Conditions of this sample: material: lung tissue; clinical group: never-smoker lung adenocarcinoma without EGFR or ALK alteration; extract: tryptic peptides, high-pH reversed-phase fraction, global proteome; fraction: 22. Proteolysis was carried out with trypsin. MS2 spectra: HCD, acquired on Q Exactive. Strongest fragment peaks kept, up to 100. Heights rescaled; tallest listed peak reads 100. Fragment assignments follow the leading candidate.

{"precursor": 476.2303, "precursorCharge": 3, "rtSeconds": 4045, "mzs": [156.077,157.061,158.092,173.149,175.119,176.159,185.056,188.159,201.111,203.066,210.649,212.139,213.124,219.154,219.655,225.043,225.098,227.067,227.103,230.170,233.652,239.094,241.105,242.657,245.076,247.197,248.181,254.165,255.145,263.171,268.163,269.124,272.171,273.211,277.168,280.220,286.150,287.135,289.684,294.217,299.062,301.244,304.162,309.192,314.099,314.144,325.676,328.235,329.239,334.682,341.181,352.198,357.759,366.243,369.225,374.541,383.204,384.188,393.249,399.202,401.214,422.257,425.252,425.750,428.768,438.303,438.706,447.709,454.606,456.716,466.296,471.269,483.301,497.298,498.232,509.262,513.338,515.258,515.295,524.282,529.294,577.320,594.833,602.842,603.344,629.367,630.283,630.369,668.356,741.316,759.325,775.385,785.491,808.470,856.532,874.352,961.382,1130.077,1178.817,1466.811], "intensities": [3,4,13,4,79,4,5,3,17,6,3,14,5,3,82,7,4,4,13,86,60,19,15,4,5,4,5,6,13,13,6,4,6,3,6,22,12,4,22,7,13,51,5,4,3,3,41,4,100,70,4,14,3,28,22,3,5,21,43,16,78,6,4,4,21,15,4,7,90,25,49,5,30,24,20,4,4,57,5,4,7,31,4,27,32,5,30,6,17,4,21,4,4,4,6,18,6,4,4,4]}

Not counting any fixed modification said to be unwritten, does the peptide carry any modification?
Yes. The peptide carries the following: a TMT 6/10/11-plex tag on the N-terminus.

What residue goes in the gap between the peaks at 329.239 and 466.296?
Observed 137.057, residue mass 137.059, matched to histidine (H).

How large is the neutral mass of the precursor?
The expression (m/z − 1.00728) × 3 evaluates to 1425.669 Da.

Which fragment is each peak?
y1-NH3 = 158.092, y1 = 175.119, internal SD-H2O = 185.056, y3 2+ = 201.111, internal SD = 203.066, internal HS = 225.098, internal DE-H2O = 227.067, internal PE = 227.103, intact tag = 230.170, b2 2+ = 233.652, internal DE = 245.076, b3-H2O 2+ = 268.163, b3 2+ = 277.168, y2-H2O = 286.150, y2-NH3 = 287.135, a1 = 301.244, y2 = 304.162, b4-H2O 2+ = 325.676, b1 = 329.239, b4 2+ = 334.682, y3-H2O = 383.204, y3-NH3 = 384.188, b5 2+ = 399.202, y3 = 401.214, a2 = 438.303, b6-H2O 2+ = 447.709, b6 2+ = 456.716, b2 = 466.296, y4-NH3 = 498.232, y4 = 515.258, y5 = 630.283, b4 = 668.356, y6-H2O = 741.316, y6 = 759.325, y7 = 874.352, y8 = 961.382

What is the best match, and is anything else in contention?
#1 [TMT6plex]-VHSDEDNPER | very high, 99%

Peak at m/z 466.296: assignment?
That's b2 at m/z 466.296, in other words the first 2 residues (VH), charge 1+.

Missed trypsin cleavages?
No missed sites.

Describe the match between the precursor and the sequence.
The theoretical m/z is 476.2302, which gives an error of +0.2 ppm.

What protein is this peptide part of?
LYR motif-containing protein 9 (LYRM9, A8MSI8), residues 46 to 55.